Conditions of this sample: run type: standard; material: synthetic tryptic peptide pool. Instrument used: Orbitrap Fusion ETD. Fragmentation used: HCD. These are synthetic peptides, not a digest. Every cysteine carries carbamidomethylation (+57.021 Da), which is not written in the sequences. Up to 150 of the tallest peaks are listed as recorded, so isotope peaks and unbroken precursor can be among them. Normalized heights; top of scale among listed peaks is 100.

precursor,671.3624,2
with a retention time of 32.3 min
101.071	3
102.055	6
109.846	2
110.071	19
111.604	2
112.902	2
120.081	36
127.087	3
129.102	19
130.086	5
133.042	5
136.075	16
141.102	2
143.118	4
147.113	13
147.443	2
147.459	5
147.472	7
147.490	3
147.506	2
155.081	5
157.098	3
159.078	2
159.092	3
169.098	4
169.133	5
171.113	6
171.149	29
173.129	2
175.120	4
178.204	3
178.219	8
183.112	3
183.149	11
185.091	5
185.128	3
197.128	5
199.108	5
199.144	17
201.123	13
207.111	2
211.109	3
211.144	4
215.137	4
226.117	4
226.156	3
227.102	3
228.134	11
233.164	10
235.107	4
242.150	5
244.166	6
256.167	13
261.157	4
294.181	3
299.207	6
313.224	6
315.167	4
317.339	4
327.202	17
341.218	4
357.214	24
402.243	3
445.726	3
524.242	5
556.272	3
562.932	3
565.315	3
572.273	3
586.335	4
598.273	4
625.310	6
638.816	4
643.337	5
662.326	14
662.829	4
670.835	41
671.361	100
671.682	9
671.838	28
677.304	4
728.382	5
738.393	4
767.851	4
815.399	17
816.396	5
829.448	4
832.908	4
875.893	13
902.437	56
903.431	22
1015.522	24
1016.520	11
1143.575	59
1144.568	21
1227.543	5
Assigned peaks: 175.120 = y1; 402.243 = y3; 565.315 = y4; 728.382 = y5; 815.399 = y6; 902.437 = y7; 1015.522 = y8; 1143.575 = y10; 199.144 = b2; 256.167 = b3; 327.202 = b4; 171.149 = a2; 299.207 = a4; 671.361 = parent²⁺; 228.134 = VGA internal; 242.150 = GAI internal; 341.218 = VGAI internal; 101.071 = immonium Q; 136.075 = immonium Y; 816.396 = y6+i; 903.431 = y7+i; 1016.520 = y8+i; 1144.568 = y10+i
Top candidate: VVGAISSYYVQR, 0.99
PTMs: none
Monoisotopic mass: 1340.7089 Da
Observed mass: 1340.710 Da
Cleavage: one end was not made by the enzyme